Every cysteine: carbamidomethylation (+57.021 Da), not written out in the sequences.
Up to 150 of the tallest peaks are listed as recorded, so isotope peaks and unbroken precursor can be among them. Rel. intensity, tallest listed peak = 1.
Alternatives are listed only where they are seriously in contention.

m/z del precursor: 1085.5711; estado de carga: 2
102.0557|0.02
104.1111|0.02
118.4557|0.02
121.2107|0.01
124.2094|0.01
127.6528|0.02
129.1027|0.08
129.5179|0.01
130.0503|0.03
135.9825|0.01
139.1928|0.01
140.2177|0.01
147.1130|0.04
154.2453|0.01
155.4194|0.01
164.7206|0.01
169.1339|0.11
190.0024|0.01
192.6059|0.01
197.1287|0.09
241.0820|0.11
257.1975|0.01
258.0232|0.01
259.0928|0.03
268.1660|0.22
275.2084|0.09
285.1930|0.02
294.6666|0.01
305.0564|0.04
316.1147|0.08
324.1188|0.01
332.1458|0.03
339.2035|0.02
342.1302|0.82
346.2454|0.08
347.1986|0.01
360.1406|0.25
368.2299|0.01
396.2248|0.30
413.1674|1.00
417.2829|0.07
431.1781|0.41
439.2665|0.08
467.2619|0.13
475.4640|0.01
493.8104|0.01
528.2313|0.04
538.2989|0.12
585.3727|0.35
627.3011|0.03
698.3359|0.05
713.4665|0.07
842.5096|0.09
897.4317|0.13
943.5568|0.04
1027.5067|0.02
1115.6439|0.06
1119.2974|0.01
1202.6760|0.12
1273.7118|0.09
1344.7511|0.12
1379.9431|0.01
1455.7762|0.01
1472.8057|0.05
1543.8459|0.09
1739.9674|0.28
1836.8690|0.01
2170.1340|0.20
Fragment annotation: 102.0557 a1 | 129.1027 y1-H2O | 130.0503 b1 | 147.1130 y1 | 169.1339 int PV-CO | 197.1287 int PV | 241.0820 b2-H2O | 257.1975 y2-H2O | 259.0928 b2 | 268.1660 int APV | 275.2084 y2 | 332.1458 a3 | 339.2035 int APVA | 342.1302 b3-H2O | 346.2454 y3 | 360.1406 b3 | 368.2299 int KPAA | 396.2248 int PVAQ | 413.1674 b4-H2O | 417.2829 y4 | 431.1781 b4 | 439.2665 int PAAAK | 467.2619 int PVAQA | 528.2313 b5 | 538.2989 int PVAQAA | 585.3727 y6 | 627.3011 b6 | 698.3359 b7 | 713.4665 y7 | 842.5096 y8 | 897.4317 b9 | 943.5568 y9 | 1115.6439 y11 | 1202.6760 y12 | 1273.7118 y13 | 1344.7511 y14 | 1455.7762 y15-NH3 | 1472.8057 y15 | 1543.8459 y16 | 1739.9674 y18 | 2170.1340 p
Best candidate: (ac)-SETAPVAQAASTATEKPAAAKK
Estimated confidence: 0.99
Molecular formula: C92H156N26O34 | Calculated mass: 2169.1277 Da | Bond coverage: 19 of 21 | Protein's organism: Mus musculus | Observed mass: 2169.128 Da

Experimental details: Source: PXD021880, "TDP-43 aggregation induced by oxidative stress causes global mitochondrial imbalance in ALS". Derived from Mus musculus. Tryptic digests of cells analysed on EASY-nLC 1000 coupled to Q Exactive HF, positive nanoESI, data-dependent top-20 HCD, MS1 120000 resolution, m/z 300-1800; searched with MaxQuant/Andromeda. Proteins were subjected to digestion with trypsin. The data come from Q Exactive HF. These are deconvoluted peaks, so an ion of higher charge, the precursor included, can appear at its 1+ m/z.